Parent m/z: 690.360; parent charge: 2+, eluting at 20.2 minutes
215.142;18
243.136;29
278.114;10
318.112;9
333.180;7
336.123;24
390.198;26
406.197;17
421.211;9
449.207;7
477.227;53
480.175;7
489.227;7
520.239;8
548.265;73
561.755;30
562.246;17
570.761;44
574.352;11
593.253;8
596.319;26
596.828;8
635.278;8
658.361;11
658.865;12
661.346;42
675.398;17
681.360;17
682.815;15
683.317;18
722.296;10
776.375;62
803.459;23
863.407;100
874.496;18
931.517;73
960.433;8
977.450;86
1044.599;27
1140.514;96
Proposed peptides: {"STM[+15.9949]IGAQTSIVQK": "50%", "STM[+15.9949]IGAQTSLVQK": "50%"}
Leucine and isoleucine cannot be told apart here.
Observed mass: 1378.705 Da
Matched peaks, taking the likeliest candidate:
215.142;18 (unknown)
243.136;29 (unknown)
278.114;10 (unknown)
318.112;9 (b3-H2O)
333.180;7 (unknown)
336.123;24 (b3)
390.198;26 (unknown)
406.197;17 (unknown)
421.211;9 (a4)
449.207;7 (b4)
477.227;53 (unknown)
480.175;7 (unknown)
489.227;7 (unknown)
520.239;8 (unknown)
548.265;73 (unknown)
561.755;30 (unknown)
562.246;17 (unknown)
570.761;44 (unknown)
574.352;11 (y5)
593.253;8 (unknown)
596.319;26 (y11²⁺)
596.828;8 (unknown)
635.278;8 (unknown)
658.361;11 (parent-CH4SO²⁺)
658.865;12 (parent-CH4SO²⁺ isotope)
661.346;42 (unknown)
675.398;17 (y6)
681.360;17 (parent-H2O²⁺)
682.815;15 (unknown)
683.317;18 (unknown)
722.296;10 (unknown)
776.375;62 (unknown)
803.459;23 (y7)
863.407;100 (unknown)
874.496;18 (y8)
931.517;73 (y9)
960.433;8 (unknown)
977.450;86 (unknown)
1044.599;27 (y10)
1140.514;96 (unknown)

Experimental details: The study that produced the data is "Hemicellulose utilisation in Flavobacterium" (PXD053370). This sample is of Flavobacterium sp. F52 origin. Sample conditions: material: whole cells; medium: minimal A medium with glucose. Digestion protease: trypsin. Spectra from Orbitrap Fusion.